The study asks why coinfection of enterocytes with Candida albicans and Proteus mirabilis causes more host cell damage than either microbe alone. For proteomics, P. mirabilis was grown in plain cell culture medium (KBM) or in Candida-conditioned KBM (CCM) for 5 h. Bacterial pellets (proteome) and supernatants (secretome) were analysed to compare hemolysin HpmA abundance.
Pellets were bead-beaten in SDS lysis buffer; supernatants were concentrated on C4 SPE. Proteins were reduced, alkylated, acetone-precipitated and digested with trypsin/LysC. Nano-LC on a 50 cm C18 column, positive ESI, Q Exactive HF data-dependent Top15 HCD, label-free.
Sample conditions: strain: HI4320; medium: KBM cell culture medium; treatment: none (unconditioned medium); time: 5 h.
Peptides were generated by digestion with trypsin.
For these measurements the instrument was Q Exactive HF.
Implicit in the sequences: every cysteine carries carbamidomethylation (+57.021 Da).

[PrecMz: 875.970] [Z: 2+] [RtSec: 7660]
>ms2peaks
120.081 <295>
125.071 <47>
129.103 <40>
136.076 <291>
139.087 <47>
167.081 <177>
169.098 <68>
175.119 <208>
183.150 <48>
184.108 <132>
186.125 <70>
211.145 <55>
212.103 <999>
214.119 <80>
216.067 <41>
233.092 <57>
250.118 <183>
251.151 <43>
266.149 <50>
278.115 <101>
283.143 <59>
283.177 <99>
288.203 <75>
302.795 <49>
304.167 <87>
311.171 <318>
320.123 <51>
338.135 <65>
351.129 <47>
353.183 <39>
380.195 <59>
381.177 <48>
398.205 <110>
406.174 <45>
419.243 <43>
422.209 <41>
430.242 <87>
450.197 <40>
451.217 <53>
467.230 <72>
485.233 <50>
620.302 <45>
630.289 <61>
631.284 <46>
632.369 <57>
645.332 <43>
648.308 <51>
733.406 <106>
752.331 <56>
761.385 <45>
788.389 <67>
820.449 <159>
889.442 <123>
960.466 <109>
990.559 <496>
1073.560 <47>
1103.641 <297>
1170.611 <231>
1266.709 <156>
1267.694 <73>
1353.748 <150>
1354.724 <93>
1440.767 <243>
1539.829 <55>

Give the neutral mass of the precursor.
1749.925 Da; that is (m/z − 1.00728) times 2.

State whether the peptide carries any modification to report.
None.

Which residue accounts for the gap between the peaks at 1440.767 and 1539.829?
The spacing comes out at 99.062. That corresponds to valine (V), residue mass 99.068.

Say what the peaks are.
175.119 → y1 +R
632.369 → y6
733.406 → y7 +T
820.449 → y8 +S
990.559 → y10 +LG
1103.641 → y11 +L
1266.709 → y12 +Y
1353.748 → y13 +S
1440.767 → y14 +S
1539.829 → y15 +V
212.103 → b2 +PN
311.171 → b3 +V
398.205 → b4 +S
485.233 → b5 +S
648.308 → b6 +Y
761.385 → b7 +L
430.242 → y9-H2O++
380.195 → b4-H2O
381.177 → b4-NH3
467.230 → b5-H2O
630.289 → b6-H2O
631.284 → b6-NH3
184.108 → a2
283.177 → a3
620.302 → a6
186.125 → internal NV-CO
214.119 → internal NV
320.123 → internal SSY-H2O
338.135 → internal SSY
451.217 → internal SSYL
136.076 → imm. Y

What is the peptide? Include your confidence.
PNVSSYLLGSTASSIVR (0.99)

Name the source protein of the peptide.
Universal stress protein (PMI1954, B4F0H2, Proteus mirabilis), residues 119 to 135.